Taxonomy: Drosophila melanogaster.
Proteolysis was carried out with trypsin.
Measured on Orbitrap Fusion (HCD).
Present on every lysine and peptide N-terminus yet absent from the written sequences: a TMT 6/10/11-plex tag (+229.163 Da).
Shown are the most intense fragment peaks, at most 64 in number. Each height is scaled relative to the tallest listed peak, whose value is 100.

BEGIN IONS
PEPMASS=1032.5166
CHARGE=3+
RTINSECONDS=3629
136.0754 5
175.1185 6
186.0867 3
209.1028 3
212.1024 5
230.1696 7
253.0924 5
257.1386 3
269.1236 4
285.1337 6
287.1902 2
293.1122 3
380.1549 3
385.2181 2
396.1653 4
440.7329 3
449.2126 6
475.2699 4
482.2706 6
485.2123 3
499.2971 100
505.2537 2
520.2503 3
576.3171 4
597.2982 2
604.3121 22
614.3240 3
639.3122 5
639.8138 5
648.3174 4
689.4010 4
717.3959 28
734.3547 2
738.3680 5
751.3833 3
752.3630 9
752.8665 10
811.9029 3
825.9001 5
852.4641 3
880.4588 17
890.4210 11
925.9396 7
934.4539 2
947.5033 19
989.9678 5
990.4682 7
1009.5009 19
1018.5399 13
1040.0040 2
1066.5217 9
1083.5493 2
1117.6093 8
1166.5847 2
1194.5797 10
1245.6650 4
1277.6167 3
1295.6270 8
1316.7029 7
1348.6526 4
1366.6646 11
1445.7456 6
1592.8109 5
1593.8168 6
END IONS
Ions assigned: 136.0754 (imm Y); 175.1185 (y1); 186.0867 (int GQ); 209.1028 (int AH); 212.1024 (int PN); 230.1696 (tag ion); 253.0924 (int HD); 257.1386 (int HF-CO); 285.1337 (int HF); 287.1902 (b1); 293.1122 (int YE); 385.2181 (y3-NH3); 449.2126 (int PVHD); 475.2699 (b3); 482.2706 (y4-NH3); 485.2123 (int AHFE); 499.2971 (y4); 576.3171 (a4); 597.2982 (y5-NH3); 604.3121 (b4); 614.3240 (y5); 689.4010 (a5); 717.3959 (b5); 734.3547 (y6-NH3); 751.3833 (y6); 752.3630 (b12++); 752.8665 (b12++ M+1); 825.9001 (b13++); 852.4641 (a6); 880.4588 (b6); 890.4210 (b14++); 925.9396 (b15++); 947.5033 (y8); 989.9678 (b16++); 990.4682 (b16++ M+1); 1009.5009 (b7); 1018.5399 (y9); 1066.5217 (b8); 1117.6093 (y10); 1166.5847 (a9); 1194.5797 (b9); 1245.6650 (y11); 1277.6167 (b10-H2O); 1295.6270 (b10); 1316.7029 (y12); 1348.6526 (b11-H2O); 1366.6646 (b11); 1445.7456 (y13); 1592.8109 (y14); 1593.8168 (y14 M+1)
Top hit: GSTEIYEGQTAHFEAQVAPVHDPNLR
Match confidence: confident, 99%
Other candidates: none in contention
Modified residues: only the fixed ones | Elemental formula: C133[13C]4H208N37[15N]O44 | Theoretical neutral mass: 3094.5311 Da | Precursor mass error: -1.0 ppm | Intensity explained: 91% | Cleavages seen: 21 of 25 | Source protein: Titin (sls, Q9I7U4) | Position in protein: 2230-2255